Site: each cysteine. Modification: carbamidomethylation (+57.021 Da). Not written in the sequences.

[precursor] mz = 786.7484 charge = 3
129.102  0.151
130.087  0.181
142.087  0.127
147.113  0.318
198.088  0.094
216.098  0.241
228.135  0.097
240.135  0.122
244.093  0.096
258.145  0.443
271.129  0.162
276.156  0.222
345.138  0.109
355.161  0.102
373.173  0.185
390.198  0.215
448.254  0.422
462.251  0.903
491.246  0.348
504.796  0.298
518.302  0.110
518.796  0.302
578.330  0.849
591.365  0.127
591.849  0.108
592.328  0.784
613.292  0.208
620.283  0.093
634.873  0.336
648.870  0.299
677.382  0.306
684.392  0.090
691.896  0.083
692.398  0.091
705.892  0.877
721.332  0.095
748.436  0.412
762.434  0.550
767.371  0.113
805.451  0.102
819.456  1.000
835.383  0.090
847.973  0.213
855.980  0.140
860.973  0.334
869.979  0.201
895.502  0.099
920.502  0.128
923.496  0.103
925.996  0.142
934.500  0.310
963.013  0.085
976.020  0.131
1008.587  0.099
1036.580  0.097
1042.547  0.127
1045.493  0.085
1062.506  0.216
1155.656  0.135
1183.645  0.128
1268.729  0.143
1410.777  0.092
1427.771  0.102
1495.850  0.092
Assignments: no assignments
Candidate: no confident match
Precursor neutral mass: 2357.223 Da

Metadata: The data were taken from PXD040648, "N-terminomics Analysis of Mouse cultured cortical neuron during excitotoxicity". This sample is of Mus musculus origin. Recorded for this sample: strain: C57BL/6; material: primary cortical neurons (embryonic, 7 days in vitro); medium: neurobasal medium with B27; extract: N-terminal peptide enrichment (TAILS); fraction: fraction 2. Cleaved with trypsin. Instrument used: LTQ Orbitrap. Fragmentation used: HCD.